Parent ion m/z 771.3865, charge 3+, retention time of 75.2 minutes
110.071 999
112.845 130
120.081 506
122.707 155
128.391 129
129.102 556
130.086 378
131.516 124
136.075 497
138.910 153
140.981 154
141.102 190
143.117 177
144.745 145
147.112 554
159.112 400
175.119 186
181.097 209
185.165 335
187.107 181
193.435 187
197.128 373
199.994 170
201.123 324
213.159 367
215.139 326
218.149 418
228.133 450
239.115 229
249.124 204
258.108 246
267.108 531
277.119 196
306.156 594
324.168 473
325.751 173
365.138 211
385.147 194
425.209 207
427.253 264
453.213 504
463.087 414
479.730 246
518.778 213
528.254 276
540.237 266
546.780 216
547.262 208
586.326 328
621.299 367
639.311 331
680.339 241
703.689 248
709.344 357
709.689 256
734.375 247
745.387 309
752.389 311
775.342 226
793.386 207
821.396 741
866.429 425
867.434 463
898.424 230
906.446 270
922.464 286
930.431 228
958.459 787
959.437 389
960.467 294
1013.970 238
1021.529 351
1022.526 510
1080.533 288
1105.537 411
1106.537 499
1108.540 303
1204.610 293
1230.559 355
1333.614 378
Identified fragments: imm. H (110.071); y(9) (958.459); y(8) (821.396); b(3)-H2O (306.156); y(1)-H2O (129.102); y(1) (147.112); internal HE (267.108); imm. F (120.081); b(4) (453.213); y(10) iso1 (1106.537); b(3) (324.168); b(8) iso1 (867.434); internal LN (228.133); b(8) (866.429); y(2) (218.149); y(10) (1105.537); a(2) (159.112); y(12) (1333.614); y(1)-NH3 (130.086); internal VL (213.159); b(6)-H2O (621.299); internal VL-CO (185.165); b(6) (639.311); y(2)-NH3 (201.123); b(7) (752.389); y(11) (1204.610); b(5) (540.237); y(7) (734.375); y(9)++ (479.730); internal HE-CO (239.115); b(8)-NH3++ (425.209); b(2) (187.107)
Peptide candidates:
1. SVHESVLNIEVFHSNSSDLAK (near certain, 99%)
PTMs: none | Elemental formula: C100H158N28O35 | Calculated monoisotopic mass: 2311.1444 Da | Matched intensity: 53% | Observed mass: 2311.138 Da

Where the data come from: Sample origin: Arabidopsis thaliana. Two-week-old PRR9:PRR9-GFP seedlings, 5 h blue light; GFP-Trap immunoprecipitation, on-bead trypsin digestion; 20 cm EASY-Spray C18 nanoLC, 75 min gradient; Orbitrap Fusion Lumos DDA with HCD; Proteome Discoverer 2.4 with phosphorylation as variable modification. Experimental condition: genotype: PRR9:PRR9-GFP transgenic; material: seedlings; treatment: blue light 40 µmol m-2 s-1; time: 5 h blue light from ZT0 (ZT5); medium: MS medium with 3% sucrose; extract: GFP-Trap immunoprecipitation of PRR9-GFP, on-bead trypsin digest. Digestion enzyme: trypsin. Spectra were acquired by HCD fragmentation; the instrument was Orbitrap Fusion Lumos.